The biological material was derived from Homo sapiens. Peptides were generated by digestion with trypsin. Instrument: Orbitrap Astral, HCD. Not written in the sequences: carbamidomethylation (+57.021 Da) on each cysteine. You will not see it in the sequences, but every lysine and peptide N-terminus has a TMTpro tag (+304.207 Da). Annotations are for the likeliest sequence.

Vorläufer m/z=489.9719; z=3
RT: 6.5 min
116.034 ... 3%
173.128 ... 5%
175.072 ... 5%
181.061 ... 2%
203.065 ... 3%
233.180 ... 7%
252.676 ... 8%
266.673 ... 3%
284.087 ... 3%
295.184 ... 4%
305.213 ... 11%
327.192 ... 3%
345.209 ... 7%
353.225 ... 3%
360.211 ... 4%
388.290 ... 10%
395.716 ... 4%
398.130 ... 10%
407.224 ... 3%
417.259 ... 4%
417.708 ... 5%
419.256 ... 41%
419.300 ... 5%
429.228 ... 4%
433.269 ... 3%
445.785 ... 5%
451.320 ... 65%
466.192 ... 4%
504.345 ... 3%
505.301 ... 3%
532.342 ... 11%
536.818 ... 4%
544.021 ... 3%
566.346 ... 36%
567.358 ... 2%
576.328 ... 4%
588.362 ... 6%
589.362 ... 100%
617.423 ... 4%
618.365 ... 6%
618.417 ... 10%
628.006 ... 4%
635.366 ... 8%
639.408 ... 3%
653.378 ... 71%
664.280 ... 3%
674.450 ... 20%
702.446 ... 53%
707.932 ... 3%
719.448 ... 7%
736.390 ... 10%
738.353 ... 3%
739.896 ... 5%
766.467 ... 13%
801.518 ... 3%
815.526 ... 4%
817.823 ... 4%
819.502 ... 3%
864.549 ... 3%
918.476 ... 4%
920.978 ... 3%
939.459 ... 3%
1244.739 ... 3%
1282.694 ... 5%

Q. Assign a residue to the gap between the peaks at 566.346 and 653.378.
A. They sit 87.032 apart, and that matches serine (S) (residue mass 87.032).

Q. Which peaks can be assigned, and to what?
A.
  175.07 int SD-CO
  203.07 int SD
  305.21 whole tag
  327.19 y3++
  419.26 b1
  451.32 y1
  504.35 a2
  532.34 b2
  566.35 y2
  589.36 b3
  635.37 y3-H2O
  653.38 y3
  674.45 a4
  702.45 b4
  766.47 y4
  815.53 b5

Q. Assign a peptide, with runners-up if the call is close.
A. NIGIISDK
Est. probability: 99%

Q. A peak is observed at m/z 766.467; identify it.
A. The signal at m/z 766.467 is annotated y4: the last 4 residues (ISDK), charge 1+.

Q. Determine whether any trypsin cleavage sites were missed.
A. No missed cleavages.